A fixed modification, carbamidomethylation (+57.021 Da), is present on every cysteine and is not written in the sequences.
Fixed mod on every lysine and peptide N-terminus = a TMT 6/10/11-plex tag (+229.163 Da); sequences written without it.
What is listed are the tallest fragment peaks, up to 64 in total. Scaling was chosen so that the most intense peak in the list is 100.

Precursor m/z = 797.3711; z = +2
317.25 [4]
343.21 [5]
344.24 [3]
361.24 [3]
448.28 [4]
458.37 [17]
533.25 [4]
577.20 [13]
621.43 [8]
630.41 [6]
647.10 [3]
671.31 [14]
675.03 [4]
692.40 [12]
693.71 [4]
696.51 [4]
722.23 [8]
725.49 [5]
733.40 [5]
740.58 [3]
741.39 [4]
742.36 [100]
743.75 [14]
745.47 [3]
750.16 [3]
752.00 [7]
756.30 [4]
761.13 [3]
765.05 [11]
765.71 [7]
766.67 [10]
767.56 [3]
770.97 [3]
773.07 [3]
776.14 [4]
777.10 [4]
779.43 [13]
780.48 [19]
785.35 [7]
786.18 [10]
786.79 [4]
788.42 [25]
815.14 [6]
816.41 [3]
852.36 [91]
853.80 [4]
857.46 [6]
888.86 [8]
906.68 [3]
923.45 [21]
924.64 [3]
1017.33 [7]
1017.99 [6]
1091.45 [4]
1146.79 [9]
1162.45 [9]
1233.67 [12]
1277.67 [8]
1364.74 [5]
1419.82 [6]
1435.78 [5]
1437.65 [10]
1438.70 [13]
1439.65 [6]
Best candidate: SMECDAPAAAWR [very strong]
Theoretical neutral mass: 1592.7278 Da | Precursor mass error: -0.1 ppm | Explained intensity: 55% | Backbone bonds with an ion: 10 of 11 | Observed mass: 1592.728 Da | Order not shown by the fragments: P7-A8
What each peak is: 361.24 (y2), 671.31 (y6), 742.36 (y7), 857.46 (y8), 1017.33 (y9), 1146.79 (y10), 1277.67 (y11), 317.25 (b1), 448.28 (b2), 577.20 (b3), 852.36 (b5), 923.45 (b6), 1091.45 (b8), 1162.45 (b9), 1233.67 (b10), 1419.82 (b11), 343.21 (y2-H2O), 725.49 (y7-NH3), 788.42 (parent-H2O++), 924.64 (b6 13C)

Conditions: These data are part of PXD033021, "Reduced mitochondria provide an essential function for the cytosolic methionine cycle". Organism: Paratrimastix pyriformis. Sample conditions: material: cells; tmt channels: differential centrifugation subcellular fractions (LOPIT). Digest: trypsin. MS2 spectra: CID, acquired on Orbitrap Fusion. Fragment tolerance: 0.5 m/z.